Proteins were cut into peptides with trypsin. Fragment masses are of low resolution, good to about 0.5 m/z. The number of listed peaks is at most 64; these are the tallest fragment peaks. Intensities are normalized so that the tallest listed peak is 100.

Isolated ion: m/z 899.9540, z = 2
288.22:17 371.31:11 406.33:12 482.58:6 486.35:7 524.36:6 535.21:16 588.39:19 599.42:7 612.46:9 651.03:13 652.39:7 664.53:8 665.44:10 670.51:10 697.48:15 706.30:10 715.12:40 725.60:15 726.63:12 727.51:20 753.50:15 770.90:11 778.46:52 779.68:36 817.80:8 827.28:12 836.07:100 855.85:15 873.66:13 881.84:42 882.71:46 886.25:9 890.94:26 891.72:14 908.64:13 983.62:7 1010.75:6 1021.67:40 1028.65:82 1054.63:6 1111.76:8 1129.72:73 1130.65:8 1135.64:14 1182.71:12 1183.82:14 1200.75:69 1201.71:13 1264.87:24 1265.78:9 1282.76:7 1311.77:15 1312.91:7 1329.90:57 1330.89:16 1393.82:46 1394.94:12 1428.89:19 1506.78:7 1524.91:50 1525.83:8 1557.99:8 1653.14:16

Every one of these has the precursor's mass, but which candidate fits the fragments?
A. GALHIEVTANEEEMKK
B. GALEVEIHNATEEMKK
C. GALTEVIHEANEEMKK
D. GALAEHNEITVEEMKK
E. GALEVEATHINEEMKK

Option E.

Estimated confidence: 99%
Fragment assignments: 836.07 -> y14++ | 1028.65 -> y8 | 1129.72 -> y9 | 1200.75 -> y10 | 1329.90 -> y11 | 778.46 -> y6 | 1524.91 -> b14 | 1393.82 -> b13 | 715.12 -> y12++ | 1021.67 -> b10 | 890.94 -> precursor-H2O++ | 1264.87 -> b12 | 1428.89 -> y12 | 1330.89 -> y11 iso1 | 697.48 -> b13++ | 1311.77 -> y11-H2O | 753.50 -> b8-H2O | 1135.64 -> b11 | 1183.82 -> y10-NH3 | 873.66 -> y7-H2O | 1201.71 -> y10 iso1 | 908.64 -> b9 | 406.33 -> y3 | 827.28 -> b15++ or y14-H2O++ | 1394.94 -> b13 iso1 | 1182.71 -> y10-H2O | 371.31 -> b4 | 670.51 -> b7 | 665.44 -> y11++ | 1265.78 -> b12 iso1 | 1557.99 -> y13 | 1130.65 -> y9 iso1 | 1111.76 -> y9-H2O | 1525.83 -> b14 iso1 | 664.53 -> y5 | 1506.78 -> b14-H2O | 652.39 -> b7-H2O | 1312.91 -> y11-H2O iso1 | 599.42 -> b6 | 1010.75 -> y8-H2O